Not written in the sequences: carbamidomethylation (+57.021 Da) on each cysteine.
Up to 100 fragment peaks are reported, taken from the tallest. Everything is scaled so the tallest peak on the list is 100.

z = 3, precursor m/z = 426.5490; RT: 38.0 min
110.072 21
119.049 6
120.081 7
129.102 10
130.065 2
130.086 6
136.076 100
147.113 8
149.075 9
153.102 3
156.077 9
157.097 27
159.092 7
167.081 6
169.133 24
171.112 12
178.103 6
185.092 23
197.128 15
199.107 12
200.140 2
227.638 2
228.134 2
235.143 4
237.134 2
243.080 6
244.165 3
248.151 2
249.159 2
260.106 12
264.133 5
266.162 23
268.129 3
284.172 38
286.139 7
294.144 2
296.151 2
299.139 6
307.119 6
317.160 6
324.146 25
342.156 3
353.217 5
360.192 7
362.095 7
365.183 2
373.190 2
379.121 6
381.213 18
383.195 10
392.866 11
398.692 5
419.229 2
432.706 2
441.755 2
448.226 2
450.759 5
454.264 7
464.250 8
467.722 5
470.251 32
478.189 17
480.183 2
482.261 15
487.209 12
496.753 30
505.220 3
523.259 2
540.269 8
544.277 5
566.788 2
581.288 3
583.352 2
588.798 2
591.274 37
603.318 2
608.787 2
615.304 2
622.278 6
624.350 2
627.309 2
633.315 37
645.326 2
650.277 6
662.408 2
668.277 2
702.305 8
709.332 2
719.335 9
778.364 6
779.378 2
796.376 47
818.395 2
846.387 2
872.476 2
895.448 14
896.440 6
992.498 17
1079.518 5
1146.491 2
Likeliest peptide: TPSPVYYWHK (confidence 99%)
Calculated monoisotopic mass: 1276.6241 Da
Mass error: +0.9 ppm
Bond coverage: 9 of 9
Protein: V-set and immunoglobulin domain-containing protein 1 (VSIG1, Q86XK7)
Precursor neutral mass: 1276.625 Da
Order not shown by the fragments: none
Annotated peaks:
136.076	immonium Y
796.376	y5
284.172	y2
633.315	y4
470.251	y3
496.753	y7++
157.097	internal PS-CO
324.146	internal WH
169.133	internal PV-CO
185.092	internal PS
266.162	y2-H2O
110.072	immonium H
381.213	internal PSPV
992.498	y7
197.128	internal PV
482.261	b5
895.448	y6
171.112	a2
487.209	internal YWH
199.107	b2
392.866	y9+++
129.102	y1-H2O
383.195	b4
147.113	y1
540.269	y8++
464.250	b5-H2O
454.264	a5
286.139	b3
159.092	immonium W
360.192	internal PVY
317.160	y4++
167.081	internal PS-H2O
130.086	y1-NH3
544.277	internal PSPVY
398.692	y5++
268.129	b3-H2O
296.151	internal WH-CO
365.183	b4-H2O
615.304	y4-H2O
645.326	b6
627.309	b6-H2O
709.332	internal PVYYW
448.226	y6++
588.798	y9++

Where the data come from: The sample comes from Homo sapiens. Fragmentation was done with HCD.